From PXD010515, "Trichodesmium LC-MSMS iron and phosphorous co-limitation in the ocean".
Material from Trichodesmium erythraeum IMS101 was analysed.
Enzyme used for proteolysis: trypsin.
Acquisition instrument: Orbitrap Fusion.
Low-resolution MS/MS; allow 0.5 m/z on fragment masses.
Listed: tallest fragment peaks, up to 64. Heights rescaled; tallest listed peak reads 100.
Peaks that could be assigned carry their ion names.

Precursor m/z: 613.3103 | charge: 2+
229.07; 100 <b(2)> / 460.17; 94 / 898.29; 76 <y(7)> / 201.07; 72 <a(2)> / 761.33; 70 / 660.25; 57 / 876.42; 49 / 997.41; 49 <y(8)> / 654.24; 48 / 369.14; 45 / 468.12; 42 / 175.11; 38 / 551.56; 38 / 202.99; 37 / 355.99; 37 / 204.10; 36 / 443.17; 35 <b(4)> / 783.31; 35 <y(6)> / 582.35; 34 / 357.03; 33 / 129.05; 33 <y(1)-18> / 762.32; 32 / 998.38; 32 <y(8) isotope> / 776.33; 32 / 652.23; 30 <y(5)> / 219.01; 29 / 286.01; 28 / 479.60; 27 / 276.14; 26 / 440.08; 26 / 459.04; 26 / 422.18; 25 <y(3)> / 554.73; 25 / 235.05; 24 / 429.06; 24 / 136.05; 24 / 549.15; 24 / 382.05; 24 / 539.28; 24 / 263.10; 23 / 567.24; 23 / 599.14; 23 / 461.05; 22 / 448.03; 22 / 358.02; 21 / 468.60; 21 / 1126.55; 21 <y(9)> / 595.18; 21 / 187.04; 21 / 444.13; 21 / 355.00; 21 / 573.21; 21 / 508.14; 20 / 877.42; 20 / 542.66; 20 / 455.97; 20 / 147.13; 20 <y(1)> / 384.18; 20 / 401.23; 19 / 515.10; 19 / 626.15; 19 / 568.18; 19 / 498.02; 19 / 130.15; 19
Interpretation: VEVDMETFKK (firm)
Intensity explained: 26%
Bond coverage: 7 of 9
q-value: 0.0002
Neutral mass: 1224.606 Da
Order taken from the database: E6-T7, F8-K9